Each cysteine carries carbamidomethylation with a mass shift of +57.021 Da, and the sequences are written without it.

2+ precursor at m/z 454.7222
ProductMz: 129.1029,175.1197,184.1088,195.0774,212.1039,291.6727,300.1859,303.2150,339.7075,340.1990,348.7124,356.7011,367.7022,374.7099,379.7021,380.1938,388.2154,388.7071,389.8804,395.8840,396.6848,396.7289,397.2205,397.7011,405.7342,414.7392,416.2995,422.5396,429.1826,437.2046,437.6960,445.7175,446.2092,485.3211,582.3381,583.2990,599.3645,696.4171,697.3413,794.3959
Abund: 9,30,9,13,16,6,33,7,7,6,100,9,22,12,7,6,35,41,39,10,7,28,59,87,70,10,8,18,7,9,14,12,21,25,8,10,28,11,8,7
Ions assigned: y1 at 175.1197; a2 at 184.1088; b2-NH3 at 195.0774; b2 at 212.1039; y5-H3PO4²⁺ at 300.1859; y2 at 303.2150; y6-H3PO4²⁺ at 348.7124; y6²⁺ at 397.7011; parent-H3PO4²⁺ at 405.7342; y3 at 416.2995; parent-H2O²⁺ at 445.7175; parent-NH3²⁺ at 446.2092; y4-H3PO4 at 485.3211; y4 at 583.2990; y5-H3PO4 at 599.3645; y6-H3PO4 at 696.4171; y5 at 697.3413; y6 at 794.3959
Likeliest peptide: NPNS[+79.9663]LKR
Estimated confidence: very high, 99%
Competing matches: none
Molecular formula: C34H62N13O14P
Monoisotopic mass: 907.4277 Da
Precursor mass error: +2.4 ppm
Share of listed intensity explained: 57%
Cleavages seen: 6 of 6

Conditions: Sample: Homo sapiens. Cryostat sections lysed in SDS/DTT, alkylated, ethanol precipitated; lysines chemically acetylated with NAS-d3 for global/acetylome, or Fe(III)-IMAC phosphopeptide enrichment; tryptic digestion; nanoLC C18 on Q Exactive HF-X, top20 or top15 DDA. Sample details: material: brain tissue, perirhinal cortex; clinical group: Alzheimer's disease (Braak stage III-IV); extract: Fe(III)-IMAC phosphopeptide enrichment. Proteolytic enzyme: trypsin. Note that fragmentation was by HCD.